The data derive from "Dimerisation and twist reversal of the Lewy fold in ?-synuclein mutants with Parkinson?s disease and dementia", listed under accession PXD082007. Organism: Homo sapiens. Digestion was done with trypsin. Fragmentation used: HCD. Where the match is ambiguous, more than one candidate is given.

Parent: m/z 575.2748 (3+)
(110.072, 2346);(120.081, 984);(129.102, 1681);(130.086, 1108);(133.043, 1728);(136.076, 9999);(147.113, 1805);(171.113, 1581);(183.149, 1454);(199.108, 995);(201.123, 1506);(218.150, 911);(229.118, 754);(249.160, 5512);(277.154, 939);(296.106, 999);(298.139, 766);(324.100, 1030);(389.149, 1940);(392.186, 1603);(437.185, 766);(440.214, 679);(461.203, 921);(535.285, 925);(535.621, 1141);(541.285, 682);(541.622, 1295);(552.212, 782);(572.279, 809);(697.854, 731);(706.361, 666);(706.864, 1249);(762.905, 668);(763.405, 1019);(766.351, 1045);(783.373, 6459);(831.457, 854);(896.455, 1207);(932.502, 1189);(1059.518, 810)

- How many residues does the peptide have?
  Peptide length = 14 residues.

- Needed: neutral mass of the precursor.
  That works out to 1722.803 Da: (m/z − 1.00728) × 3.

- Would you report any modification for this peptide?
  Modified: yes (carbamidomethylation on C5).

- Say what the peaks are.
  147.113 y1, 572.279 y5, 783.373 y7, 896.455 y8, 1059.518 y9, 277.154 b2, 392.186 b3, 129.102 y1-H2O, 130.086 y1-NH3, 766.351 y7-NH3, 440.214 y8-NH3^2, 249.160 a2, 201.123 int. LD-CO, 229.118 int. LD, 296.106 int. C(cam)Y-CO, 324.100 int. C(cam)Y, 389.149 int. DLC(cam), 437.185 int. LC(cam)Y, 552.212 int. DLC(cam)Y, 110.072 Imm-H, 133.043 Imm-C(cam), 136.076 Imm-Y

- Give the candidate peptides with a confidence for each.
  YLDLC(cam)YIPNHSNSK
Match confidence: 99%